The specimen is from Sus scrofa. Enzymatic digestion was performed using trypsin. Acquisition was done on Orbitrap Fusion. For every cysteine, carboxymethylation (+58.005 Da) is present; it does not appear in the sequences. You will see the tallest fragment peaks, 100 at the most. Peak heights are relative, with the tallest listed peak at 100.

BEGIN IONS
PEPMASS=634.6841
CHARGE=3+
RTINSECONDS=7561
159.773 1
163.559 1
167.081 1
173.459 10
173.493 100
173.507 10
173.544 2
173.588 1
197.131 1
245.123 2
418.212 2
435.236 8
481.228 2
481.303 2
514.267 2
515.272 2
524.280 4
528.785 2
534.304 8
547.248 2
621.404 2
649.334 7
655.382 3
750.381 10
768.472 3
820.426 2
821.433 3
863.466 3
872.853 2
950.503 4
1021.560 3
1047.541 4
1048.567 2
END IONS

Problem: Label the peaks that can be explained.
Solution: y3 = 435.24, y4 = 534.30, y5 = 649.33, y6 = 750.38, y7 = 863.47, y8 = 950.50, y9 = 1047.54, y9++ = 524.28, b6 = 655.38, b7 = 768.47, y3-NH3 = 418.21, y9-H2O++ = 515.27, int(PSLPLL) = 621.40

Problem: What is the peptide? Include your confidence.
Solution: FPSLPLLSPSLTDVPYR, confident

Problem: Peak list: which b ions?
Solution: b6 and b7.

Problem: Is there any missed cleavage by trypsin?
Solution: No.

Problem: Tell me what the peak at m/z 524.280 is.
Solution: The peak at m/z 524.280 is y9++: the last 9 residues (PSLTDVPYR), charge 2+.